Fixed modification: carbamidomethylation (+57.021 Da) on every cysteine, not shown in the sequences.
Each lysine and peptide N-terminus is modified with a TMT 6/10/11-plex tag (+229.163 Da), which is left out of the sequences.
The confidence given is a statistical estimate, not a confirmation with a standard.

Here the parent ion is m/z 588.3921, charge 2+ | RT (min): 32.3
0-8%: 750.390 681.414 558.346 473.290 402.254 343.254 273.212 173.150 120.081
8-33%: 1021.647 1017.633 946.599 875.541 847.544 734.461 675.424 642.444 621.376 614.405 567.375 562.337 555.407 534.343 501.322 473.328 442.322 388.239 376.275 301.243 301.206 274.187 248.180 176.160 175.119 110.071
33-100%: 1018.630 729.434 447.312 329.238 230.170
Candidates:
- VILSGTK - very strong
Modified residues: only the fixed ones
Explained intensity: 44%
From protein: sulfate adenylyltransferase (sat, A0A6P1ZKR7)
Taxon: Oceanidesulfovibrio marinus
Fragment matches: [(230.170, "cleaved tag"), (329.238, "b1"), (376.275, "y1"), (442.322, "b2"), (847.544, "y6"), (621.376, "y4"), (734.461, "y5"), (301.243, "a1"), (555.407, "b3"), (534.343, "y3"), (642.444, "b4")]

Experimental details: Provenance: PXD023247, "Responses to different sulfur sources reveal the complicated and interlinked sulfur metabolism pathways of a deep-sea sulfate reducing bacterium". This one is from Oceanidesulfovibrio marinus. Conditions of this sample: run type: fraction series; strain: CS1; material: cells. The digest was prepared with trypsin. Peptides were fragmented with HCD and the spectra were recorded on Q Exactive Plus.